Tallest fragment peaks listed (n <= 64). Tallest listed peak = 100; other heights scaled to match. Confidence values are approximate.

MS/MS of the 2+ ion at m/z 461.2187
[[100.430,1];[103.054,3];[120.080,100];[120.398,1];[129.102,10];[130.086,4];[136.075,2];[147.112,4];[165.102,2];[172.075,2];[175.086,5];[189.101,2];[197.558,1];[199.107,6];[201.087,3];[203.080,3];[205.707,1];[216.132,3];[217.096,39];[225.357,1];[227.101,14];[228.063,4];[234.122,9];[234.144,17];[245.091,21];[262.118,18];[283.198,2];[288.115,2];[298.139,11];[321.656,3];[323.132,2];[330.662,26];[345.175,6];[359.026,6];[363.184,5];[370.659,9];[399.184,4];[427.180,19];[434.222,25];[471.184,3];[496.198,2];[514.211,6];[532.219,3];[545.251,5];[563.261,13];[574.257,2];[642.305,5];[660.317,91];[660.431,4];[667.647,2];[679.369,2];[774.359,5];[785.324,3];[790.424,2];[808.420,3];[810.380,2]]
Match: FNPEAESK, very strong
Mods: none
Molecular formula: C40H60N10O15
Theoretical neutral mass: 920.4240 Da
Explained intensity: 78%
Backbone bonds with an ion: 7 of 7
Annotated peaks:
  120.080 immonium F
  129.102 y1-H2O
  130.086 y1-NH3
  147.112 y1
  199.107 int(PE-CO)
  201.087 int(EA)
  216.132 y2-H2O
  227.101 int(PE)
  234.122 a2
  234.144 y2
  245.091 b2-NH3
  262.118 b2
  298.139 int(PEA)
  321.656 y6-H2O++
  330.662 y6++
  345.175 y3-H2O
  363.184 y3
  427.180 int(PEAE)
  434.222 y4
  471.184 b4-NH3
  514.211 int(PEAES)
  545.251 y5-H2O
  563.261 y5
  642.305 y6-H2O
  660.317 y6
  774.359 y7

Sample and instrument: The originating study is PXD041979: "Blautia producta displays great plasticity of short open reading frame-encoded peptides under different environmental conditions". The sample under study is from Blautia producta ATCC 27340 = DSM 2950. Sample details: strain: DSM 2950; genome: CP039126; material: cells; time: exponential phase; medium: YCFA; extract: low-molecular-weight fraction, basic depletion (ACN/TEAB). The digestion used trypsin. Spectra were acquired by HCD fragmentation.